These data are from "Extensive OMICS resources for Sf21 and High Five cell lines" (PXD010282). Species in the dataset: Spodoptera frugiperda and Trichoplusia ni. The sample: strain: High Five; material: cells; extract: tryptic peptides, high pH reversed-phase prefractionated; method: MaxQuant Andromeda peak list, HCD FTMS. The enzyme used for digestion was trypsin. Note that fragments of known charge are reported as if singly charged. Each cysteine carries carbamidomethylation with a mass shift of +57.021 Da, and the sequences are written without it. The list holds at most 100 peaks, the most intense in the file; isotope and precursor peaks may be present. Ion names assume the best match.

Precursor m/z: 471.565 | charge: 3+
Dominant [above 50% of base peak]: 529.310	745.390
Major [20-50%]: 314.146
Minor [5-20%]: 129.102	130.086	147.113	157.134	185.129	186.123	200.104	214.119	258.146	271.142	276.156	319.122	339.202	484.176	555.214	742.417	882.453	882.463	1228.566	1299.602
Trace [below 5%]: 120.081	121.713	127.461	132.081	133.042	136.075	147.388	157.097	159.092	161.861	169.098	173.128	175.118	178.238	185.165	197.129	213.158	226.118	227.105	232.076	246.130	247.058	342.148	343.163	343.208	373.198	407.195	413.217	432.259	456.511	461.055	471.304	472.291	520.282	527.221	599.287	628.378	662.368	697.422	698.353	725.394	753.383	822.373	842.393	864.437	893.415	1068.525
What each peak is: 745.390 -> y6 | 882.453 -> y7 | 1299.602 -> y10 | 157.134 -> a2 | 147.113 -> y1 | 1228.566 -> y9 | 484.176 -> int CWH | 129.102 -> y1-H2O | 555.214 -> int ACWH | 258.146 -> y2-H2O | 276.156 -> y2 | 185.129 -> b2 | 339.202 -> int PQL | 130.086 -> y1-NH3 | 159.092 -> imm W | 1068.525 -> y8 | 864.437 -> y7-H2O | 520.282 -> y4 | 407.195 -> y3 | 893.415 -> b7 | 599.287 -> int PQLME | 133.042 -> imm C(cam) | 373.198 -> y6++
Candidate: LACWHPQLMEK, 99%
PTMs: only the fixed ones
Molecular formula: C63H97N17O16S2
Explained intensity: 43%
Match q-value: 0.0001
Protein's organism: Trichoplusia ni
Residues the ladder does not order: P6-Q7